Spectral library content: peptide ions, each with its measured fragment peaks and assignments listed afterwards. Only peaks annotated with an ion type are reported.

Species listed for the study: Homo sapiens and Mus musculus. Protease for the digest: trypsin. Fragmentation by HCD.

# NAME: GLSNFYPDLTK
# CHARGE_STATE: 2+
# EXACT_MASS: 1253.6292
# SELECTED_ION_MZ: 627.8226
# Mass Height Annotation
120.081 100 imm. F
129.102 30 y1-H2O+
130.086 12 y1-NH3+
136.076 54 imm. Y
143.118 23 a2+
147.113 20 y1+
171.113 14 b2+
240.135 7 b3-H2O+
326.172 7 internal PDL
573.330 30 y5+
736.392 19 y6+
883.455 9 y7+
997.492 5 y8+
1084.531 8 y9+
Match confidence: 0.99

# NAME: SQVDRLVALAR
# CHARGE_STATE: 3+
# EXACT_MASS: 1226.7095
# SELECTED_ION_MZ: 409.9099
# Mass Height Annotation
175.119 15 y1+
216.097 21 b2+
229.130 5 y2-NH3+
399.771 26 y7++
404.238 6 precursor-NH3+++
430.276 21 y4+
457.283 26 y8++
506.816 100 y9++
529.346 8 y5+
562.333 48 y10-NH3++
570.843 9 y10++
642.428 7 y6+
Match confidence: 0.99